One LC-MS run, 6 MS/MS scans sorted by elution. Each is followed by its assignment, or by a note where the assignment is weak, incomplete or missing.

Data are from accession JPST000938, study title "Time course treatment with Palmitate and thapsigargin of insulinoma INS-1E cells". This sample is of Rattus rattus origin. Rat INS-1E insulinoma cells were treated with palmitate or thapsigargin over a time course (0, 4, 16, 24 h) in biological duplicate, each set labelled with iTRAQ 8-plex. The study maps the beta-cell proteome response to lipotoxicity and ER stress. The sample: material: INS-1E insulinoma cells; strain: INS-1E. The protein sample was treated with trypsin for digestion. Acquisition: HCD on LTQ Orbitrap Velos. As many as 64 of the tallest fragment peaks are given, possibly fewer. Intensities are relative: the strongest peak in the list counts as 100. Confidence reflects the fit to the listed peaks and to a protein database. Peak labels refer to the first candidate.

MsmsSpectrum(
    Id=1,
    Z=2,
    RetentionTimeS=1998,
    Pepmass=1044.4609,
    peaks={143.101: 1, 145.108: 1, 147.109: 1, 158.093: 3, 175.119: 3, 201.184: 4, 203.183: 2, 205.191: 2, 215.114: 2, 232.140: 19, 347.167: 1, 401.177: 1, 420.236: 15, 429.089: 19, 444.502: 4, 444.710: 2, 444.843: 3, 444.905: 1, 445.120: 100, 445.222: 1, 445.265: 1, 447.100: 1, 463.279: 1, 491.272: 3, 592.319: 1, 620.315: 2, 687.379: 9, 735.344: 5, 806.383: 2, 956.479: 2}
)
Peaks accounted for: y1 +R at 175.119; y2 +G at 232.140; y3 +D at 347.167; y7 at 687.379; b1 +[+304.2054]-D at 420.236; b2 +A at 491.272; b3 +E at 620.315; b4 +D at 735.344; b5 +A at 806.383; y1-NH3 at 158.093; y2-NH3 at 215.114; y10-CH4SO at 956.479; a2 at 463.279; a3 at 592.319
Sequences that fit:
1. [+304.2054]-DAEDAM[+15.9949]DAM[+15.9949]DGAVLDGR [99%]
Share of listed intensity explained: 32%

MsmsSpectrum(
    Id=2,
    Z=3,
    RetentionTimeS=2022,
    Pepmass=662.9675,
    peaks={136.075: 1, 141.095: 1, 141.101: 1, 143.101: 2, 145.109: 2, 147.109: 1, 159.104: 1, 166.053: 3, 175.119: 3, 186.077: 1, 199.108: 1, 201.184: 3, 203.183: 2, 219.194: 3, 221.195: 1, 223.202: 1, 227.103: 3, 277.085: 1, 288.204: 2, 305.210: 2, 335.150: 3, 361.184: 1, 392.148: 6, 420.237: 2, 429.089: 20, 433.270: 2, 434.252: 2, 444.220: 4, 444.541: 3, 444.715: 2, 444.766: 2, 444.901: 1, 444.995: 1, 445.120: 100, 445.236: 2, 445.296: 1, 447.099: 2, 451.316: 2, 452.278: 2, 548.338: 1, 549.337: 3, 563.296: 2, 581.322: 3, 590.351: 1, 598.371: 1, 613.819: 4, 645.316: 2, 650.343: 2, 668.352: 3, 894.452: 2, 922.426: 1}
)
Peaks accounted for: y1 +M[+15.9949] at 166.053; y3 +PE at 392.148; b1 +[+304.2054]-F at 452.278; b2 +E at 581.322; b3 +S at 668.352; b5 +PE at 894.452; y2-H2O at 277.085; b3-H2O at 650.343; intact tag at 305.210
Sequences that fit:
1. [+304.2054]-FESPESQASAEQPEM[+15.9949] [90%]
Share of listed intensity explained: 10%

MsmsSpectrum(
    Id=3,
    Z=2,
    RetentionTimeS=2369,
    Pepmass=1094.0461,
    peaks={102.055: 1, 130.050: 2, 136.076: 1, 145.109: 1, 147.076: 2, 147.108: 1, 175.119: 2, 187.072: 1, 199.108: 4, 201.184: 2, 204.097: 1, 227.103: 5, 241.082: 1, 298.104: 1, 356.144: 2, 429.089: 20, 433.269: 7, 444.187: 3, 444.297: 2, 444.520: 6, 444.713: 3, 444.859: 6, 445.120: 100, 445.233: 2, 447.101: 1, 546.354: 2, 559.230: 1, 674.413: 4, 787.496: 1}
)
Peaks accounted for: y1 +Q at 147.076; y2 +G at 204.097; y5 +PEE at 559.230; b1 +[+304.2054]-Q at 433.269; b2 +L at 546.354; b3 +Q at 674.413; b4 +I at 787.496; y1-NH3 at 130.050; y2-NH3 at 187.072; imm E at 102.055
Sequences that fit:
1. [+304.2054]-QLQIQIDNQNEPEEGQ [90%]
Share of listed intensity explained: 12%

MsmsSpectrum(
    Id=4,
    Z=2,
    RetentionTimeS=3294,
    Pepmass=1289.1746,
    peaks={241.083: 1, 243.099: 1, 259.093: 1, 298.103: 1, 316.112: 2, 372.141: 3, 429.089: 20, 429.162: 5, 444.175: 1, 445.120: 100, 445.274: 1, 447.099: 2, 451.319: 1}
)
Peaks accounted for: y1 +K[+304.2054] at 451.319; b2 +[+42.0106]-AE at 243.099; b3 +E at 372.141; b4 +G at 429.162
Sequences that fit:
1. [+42.0106]-AEEGIAAGGVM[+15.9949]DVNTALQEVLK[+304.2054] [60%]
2. other [40%]

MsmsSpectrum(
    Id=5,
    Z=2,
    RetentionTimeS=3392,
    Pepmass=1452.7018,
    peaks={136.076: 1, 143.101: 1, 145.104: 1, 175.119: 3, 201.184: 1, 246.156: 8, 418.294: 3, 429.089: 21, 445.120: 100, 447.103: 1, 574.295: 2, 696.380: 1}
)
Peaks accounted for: y1 +R at 175.119; y2 +A at 246.156; y5 +NVD at 574.295; b1 +[+304.2054]-I at 418.294; imm Y at 136.076
Sequences that fit:
1. [+304.2054]-IYDDDFFQNLDGVANALDNVDAR [60%]
2. other [40%]

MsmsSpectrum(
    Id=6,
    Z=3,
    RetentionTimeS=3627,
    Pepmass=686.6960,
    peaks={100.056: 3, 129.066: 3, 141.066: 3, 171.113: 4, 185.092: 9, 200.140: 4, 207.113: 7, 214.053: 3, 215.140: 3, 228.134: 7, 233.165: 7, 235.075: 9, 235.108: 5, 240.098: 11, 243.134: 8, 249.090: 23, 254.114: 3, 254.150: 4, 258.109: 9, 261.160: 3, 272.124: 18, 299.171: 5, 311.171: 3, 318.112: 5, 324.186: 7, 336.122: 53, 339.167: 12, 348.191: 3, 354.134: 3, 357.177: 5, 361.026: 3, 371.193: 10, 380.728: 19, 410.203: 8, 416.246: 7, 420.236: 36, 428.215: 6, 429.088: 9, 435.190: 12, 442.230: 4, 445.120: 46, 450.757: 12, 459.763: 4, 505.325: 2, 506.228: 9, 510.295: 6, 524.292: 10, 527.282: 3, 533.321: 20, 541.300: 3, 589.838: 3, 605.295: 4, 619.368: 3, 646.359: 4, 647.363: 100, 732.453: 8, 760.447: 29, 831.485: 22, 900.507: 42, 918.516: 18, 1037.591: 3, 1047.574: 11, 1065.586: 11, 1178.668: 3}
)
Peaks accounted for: y3 +SM[+15.9949]T at 354.134; b1 +[+304.2054]-D at 420.236; b2 +I at 533.321; b3 +N at 647.363; b4 +L at 760.447; b5 +A at 831.485; b6 +S at 918.516; b7 +F at 1065.586; b8 +I at 1178.668; y2-H2O at 249.090; y3-H2O at 336.122; y4-H2O at 435.190; y5-H2O at 506.228; y6-H2O at 605.295; b6-H2O at 900.507; b7-H2O at 1047.574; a2 at 505.325; a3 at 619.368; a4 at 732.453; a7 at 1037.591; VA internal at 171.113; IN-CO internal at 200.140; SF-CO internal at 207.113; IE-CO internal at 215.140; IN internal at 228.134; FI-CO internal at 233.165; SM[+15.9949] internal at 235.075; SF internal at 235.108; EQ-H2O internal at 240.098; IE internal at 243.134; EQ internal at 258.109; FI internal at 261.160; NLA internal at 299.171; EQV-H2O internal at 339.167; SFI internal at 348.191; EQV internal at 357.177; IEQ internal at 371.193; EQVA internal at 428.215
Sequences that fit:
1. [+304.2054]-DINLASFIEQVAVSM[+15.9949]T [99%]
Share of listed intensity explained: 73%